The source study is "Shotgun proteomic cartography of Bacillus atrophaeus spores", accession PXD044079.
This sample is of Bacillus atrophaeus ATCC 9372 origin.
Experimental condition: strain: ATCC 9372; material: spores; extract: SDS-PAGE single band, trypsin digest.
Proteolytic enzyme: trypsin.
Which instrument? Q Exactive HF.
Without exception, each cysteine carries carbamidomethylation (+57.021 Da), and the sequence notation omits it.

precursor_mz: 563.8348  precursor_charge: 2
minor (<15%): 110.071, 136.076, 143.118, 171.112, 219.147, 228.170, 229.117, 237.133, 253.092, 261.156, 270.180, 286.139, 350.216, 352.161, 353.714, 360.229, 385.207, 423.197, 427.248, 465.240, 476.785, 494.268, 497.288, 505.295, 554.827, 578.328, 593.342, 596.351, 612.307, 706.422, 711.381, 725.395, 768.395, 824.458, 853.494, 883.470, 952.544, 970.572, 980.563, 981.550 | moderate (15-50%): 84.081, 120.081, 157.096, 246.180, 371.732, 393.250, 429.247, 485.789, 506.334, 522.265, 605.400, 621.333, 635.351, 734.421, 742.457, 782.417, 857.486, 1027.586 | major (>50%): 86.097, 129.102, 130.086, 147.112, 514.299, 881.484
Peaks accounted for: 84.081 immonium K-NH3; 86.097 immonium L/I; 110.071 immonium H; 120.081 immonium F; 129.102 a2; 130.086 y1-NH3; 143.118 internal GL-CO; 147.112 y1; 157.096 b2; 171.112 internal GL; 228.170 y2-H2O; 229.117 internal LD; 237.133 internal HV; 246.180 y2; 253.092 internal DH; 270.180 b3; 286.139 internal GLD; 350.216 internal HVL; 352.161 internal DHV; 360.229 internal VLF; 371.732 y6^2; 385.207 b4; 393.250 y3; 423.197 internal GLDH; 429.247 y7^2; 476.785 y8-H2O^2; 485.789 y8^2; 494.268 a5; 497.288 internal HVLF; 505.295 y9-H2O^2; 506.334 y4; 514.299 y9^2; 522.265 b5; 554.827 parent-H2O^2; 593.342 a6; 605.400 y5; 621.333 b6; 706.422 a7; 734.421 b7; 742.457 y6; 853.494 a8; 857.486 y7; 881.484 b8; 970.572 y8; 980.563 b9; 1027.586 y9
Proposed peptide: VGLDHVLFVK
Estimated confidence: firm, 99%
Precursor mass error: +0.4 ppm
Share of listed intensity explained: 89%
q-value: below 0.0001
Source protein: 2-methylcitrate dehydratase (prpD, A0ABM5LYS3)
Residues the ladder does not order: none